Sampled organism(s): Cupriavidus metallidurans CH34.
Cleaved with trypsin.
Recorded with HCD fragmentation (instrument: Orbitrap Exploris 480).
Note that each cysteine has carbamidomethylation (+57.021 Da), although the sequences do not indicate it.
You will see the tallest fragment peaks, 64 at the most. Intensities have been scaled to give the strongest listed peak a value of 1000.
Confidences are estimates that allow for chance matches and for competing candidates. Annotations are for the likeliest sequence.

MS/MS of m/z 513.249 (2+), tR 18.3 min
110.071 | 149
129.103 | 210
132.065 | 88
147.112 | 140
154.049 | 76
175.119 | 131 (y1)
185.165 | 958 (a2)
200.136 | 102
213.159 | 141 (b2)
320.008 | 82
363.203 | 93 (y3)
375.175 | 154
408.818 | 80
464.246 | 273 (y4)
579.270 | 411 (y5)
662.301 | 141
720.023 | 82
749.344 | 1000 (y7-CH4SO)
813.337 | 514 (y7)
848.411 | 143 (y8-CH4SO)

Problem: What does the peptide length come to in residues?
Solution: Its length is 9 residues.

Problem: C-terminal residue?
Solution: R, arginine.

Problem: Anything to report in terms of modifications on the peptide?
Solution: Yes, this peptide carries oxidation on M4.

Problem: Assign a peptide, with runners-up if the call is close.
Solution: LVSM(+15.99)DTTSR [near certain, 99%]

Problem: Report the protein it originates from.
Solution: Acetylornithine deacetylase (argE1, Q1LLZ1), residues 35 to 43.

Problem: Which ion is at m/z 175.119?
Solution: At m/z 175.119 the ion is y1, which denotes the last residue (R), charge 1+.

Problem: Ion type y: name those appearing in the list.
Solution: y1, y3, y4, y5 and y7.

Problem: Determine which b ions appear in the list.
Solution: b2.